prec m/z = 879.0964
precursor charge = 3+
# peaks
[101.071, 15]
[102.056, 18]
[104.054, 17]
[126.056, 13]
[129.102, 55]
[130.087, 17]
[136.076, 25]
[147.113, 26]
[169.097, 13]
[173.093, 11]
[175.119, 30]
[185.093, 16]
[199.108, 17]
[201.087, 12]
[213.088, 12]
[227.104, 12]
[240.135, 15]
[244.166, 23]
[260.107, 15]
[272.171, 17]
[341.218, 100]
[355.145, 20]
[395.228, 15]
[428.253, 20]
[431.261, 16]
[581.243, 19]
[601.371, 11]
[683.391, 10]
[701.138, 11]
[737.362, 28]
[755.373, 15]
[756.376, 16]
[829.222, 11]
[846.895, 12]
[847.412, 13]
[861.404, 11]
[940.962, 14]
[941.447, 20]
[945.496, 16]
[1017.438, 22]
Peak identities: 101.071 Imm-Q, 102.056 Imm-E, 104.054 Imm-M, 129.102 y1-H2O+, 130.087 y1-NH3+, 147.113 y1+, 244.166 y2+, 260.107 b2+, 341.218 y3+, 355.145 internal-PPC(+57.02), 395.228 internal-PPSL, 428.253 y4+, 581.243 internal-PPC(+57.02)PE, 737.362 b7-H2O+, 755.373 b7+, 940.962 y19++
Best hit: MQTPPSLPPC(+57.02)PESAGAATTEALSPPK
Estimated confidence: 0.60
Alternative assignments: n/a
Neutral mass: 2634.267 Da

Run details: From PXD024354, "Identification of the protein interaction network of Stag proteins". The biological material was derived from Homo sapiens. Protein cleavage by trypsin. Measured on Q Exactive. Processing: isotope clusters collapsed and converted to charge 1; other peaks left as measured.